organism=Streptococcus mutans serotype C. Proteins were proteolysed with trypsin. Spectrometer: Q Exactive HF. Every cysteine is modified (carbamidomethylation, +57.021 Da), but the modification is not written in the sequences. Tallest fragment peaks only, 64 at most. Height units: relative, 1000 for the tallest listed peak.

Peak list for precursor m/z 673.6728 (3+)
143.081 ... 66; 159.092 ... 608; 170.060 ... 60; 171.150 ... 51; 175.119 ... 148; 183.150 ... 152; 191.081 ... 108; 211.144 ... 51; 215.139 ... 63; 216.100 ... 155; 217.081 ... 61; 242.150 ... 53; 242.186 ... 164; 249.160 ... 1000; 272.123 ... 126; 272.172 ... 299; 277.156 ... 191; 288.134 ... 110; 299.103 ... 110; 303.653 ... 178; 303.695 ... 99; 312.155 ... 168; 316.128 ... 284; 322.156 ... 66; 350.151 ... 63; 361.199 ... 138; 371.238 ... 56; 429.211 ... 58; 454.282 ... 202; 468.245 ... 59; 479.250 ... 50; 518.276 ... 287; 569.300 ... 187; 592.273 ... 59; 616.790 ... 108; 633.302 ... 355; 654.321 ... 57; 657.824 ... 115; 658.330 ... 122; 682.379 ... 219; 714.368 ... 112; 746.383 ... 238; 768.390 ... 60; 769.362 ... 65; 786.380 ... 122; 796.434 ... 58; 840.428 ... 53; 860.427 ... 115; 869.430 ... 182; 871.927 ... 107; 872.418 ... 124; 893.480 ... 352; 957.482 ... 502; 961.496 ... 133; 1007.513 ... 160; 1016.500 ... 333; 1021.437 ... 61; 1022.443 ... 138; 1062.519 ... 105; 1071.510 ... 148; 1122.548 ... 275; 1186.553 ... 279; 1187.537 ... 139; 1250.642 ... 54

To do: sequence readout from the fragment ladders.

The precursor m/z of 673.6728 at charge 3+ translates to a neutral mass of 2017.997 Da.

y series from the C-terminal end, starting value H2O + H+ (19.018):
y1 175.119: +156.101 = R
y2 272.172: +97.053 = P
y3 371.238: +99.066 = V
y4 518.276: +147.038 = M(+15.99)
y5 633.302: +115.026 = D
y6 746.383: +113.081 = L/I
y7 860.427: +114.044 = N
y8 957.482: +97.055 = P
y9 1071.510: +114.028 = N
y10 1186.553: +115.043 = D
Between the last y ion and the whole peptide (MH+): 832.45 = a stretch that the mass alone does not identify

b series, read from the N-terminus, starting from a proton (1.007):
b2 277.156: +276.149 = a gap, perhaps L/I + Y
b4 592.273: +315.117 = a gap, perhaps E + W
b ion 1062.519: +470.246 = a stretch that the mass alone does not identify

Joining the ladders at b 592.273 and y 1186.553: 241.19 = a gap, perhaps K + L/I

So far the sequence reads <gap 276.149><gap 315.117><gap 241.19>DNPNLDM[Oxidation]VPR, with masses in place of the unread parts. L = Leu or Ile.

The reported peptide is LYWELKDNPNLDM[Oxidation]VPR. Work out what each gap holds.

LY weighs 276.147, for the gap of 276.149.
WE weighs 315.122, for the gap of 315.117.
LK weighs 241.179, for the gap of 241.19.
Whole peptide: calculated 2017.993 Da, measured 2017.997.

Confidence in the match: 99%
Fragment matches: 159.092 imm. W; 175.119 y1+; 242.186 int. LK; 249.160 a2+; 272.172 y2+; 277.156 b2+; 288.134 int. WE-CO; 316.128 int. WE; 322.156 int. YW-CO; 350.151 int. YW; 371.238 y3+; 429.211 int. WEL; 479.250 y8++; 518.276 y4+; 569.300 y5-CH4SO+; 592.273 b4+; 633.302 y5+; 657.824 y11++; 658.330 y11++ isotope; 714.368 y12++; 746.383 y6+; 796.434 y7-CH4SO+; 860.427 y7+; 871.927 y14++; 893.480 y8-CH4SO+; 957.482 y8+; 1062.519 b8+; 1071.510 y9+; 1122.548 y10-CH4SO+; 1186.553 y10+; 1250.642 y11-CH4SO+